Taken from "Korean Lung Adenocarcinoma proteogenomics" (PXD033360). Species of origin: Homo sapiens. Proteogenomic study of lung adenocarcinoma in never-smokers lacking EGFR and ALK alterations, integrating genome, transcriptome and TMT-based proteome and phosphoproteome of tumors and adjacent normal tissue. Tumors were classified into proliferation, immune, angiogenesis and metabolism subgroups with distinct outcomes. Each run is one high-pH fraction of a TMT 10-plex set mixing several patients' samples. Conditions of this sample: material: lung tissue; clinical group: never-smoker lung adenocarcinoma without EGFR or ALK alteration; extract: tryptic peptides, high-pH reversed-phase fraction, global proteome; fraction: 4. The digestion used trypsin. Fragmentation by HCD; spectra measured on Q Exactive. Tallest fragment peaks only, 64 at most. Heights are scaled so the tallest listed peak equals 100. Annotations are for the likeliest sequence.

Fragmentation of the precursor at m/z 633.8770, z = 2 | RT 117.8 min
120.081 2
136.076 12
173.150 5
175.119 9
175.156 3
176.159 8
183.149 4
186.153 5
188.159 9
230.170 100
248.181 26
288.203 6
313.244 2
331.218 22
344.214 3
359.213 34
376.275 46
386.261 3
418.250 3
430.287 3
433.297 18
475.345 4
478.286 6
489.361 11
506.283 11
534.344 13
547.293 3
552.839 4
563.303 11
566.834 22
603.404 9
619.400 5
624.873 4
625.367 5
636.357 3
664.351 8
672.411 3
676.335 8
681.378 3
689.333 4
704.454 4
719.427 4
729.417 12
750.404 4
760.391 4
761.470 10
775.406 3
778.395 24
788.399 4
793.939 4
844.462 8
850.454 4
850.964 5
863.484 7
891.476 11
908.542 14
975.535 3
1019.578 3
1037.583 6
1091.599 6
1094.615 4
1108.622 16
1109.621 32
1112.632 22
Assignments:
  120.081 imm F
  230.170 tag ion
  331.218 a1
  344.214 y4-NH3^2+
  359.213 b1
  376.275 y1
  478.286 a2
  489.361 y2
  506.283 b2
  563.303 b3
  603.404 y3
  624.873 prec-H2O^2+
  625.367 prec-NH3^2+
  636.357 a4
  664.351 b4
  704.454 y4
  750.404 a5
  760.391 b5-H2O
  761.470 y5
  778.395 b5
  863.484 a6
  891.476 b6
  908.542 y6
Top candidate: (tmt)-EFGTNIK(tmt)
Confidence: 0.99
Also possible: none close
Modified residues: a TMT 6/10/11-plex tag on the N-terminus and a TMT 6/10/11-plex tag on K7
Bond coverage: 6 of 6
Neutral mass: 1265.739 Da